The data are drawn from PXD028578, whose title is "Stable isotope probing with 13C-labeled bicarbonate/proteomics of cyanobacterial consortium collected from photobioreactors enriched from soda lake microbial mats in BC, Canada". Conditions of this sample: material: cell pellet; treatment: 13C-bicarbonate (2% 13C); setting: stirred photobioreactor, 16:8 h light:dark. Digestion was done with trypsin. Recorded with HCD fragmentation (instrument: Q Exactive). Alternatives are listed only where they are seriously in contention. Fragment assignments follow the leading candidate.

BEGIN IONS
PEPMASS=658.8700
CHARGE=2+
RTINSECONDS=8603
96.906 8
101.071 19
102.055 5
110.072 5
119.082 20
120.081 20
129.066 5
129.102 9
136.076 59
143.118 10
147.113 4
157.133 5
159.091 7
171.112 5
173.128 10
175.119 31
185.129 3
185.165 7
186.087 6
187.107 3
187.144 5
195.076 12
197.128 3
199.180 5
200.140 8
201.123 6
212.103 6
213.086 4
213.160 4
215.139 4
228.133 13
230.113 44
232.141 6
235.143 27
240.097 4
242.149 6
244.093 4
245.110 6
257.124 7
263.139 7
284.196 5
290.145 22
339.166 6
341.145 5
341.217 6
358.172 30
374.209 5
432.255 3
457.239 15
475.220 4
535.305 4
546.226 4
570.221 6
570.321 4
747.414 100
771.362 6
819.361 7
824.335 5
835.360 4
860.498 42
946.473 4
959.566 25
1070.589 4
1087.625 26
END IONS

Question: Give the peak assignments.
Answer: 175.119 y1 +R; 232.141 y2 +G; 432.255 y4 +SI; 747.414 y7 +PFA; 374.209 y7 2+; 860.498 y8 +L; 959.566 y9 +V; 1087.625 y10 +Q; 230.113 b2 +TQ; 358.172 b3 +Q; 457.239 b4 +V; 570.321 b5 +L; 1070.589 y10-NH3; 535.305 y10-H2O 2+; 212.103 b2-H2O; 213.086 b2-NH3; 341.145 b3-NH3; 143.118 internal-IG-CO; 171.112 internal-IG; 173.128 internal-SI-CO; 185.165 internal-VL-CO; 200.140 internal-QV-CO; 201.123 internal-SI; 213.160 internal-VL; 228.133 internal-QV; 257.124 internal-QQ; 341.217 internal-QVL; 101.071 imm(Q); 120.081 imm(F)

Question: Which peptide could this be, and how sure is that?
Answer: TQQVLPFASIGR (very strong)

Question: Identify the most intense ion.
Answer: You are looking at y7 at m/z 747.414, which corresponds to the last 7 residues (PFASIGR), charge 1+.

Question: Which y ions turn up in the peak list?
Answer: y1, y2, y4, y7, y8, y9 and y10.

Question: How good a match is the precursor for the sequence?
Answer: Using the theoretical m/z of 658.8697, one obtains an error of +0.5 ppm.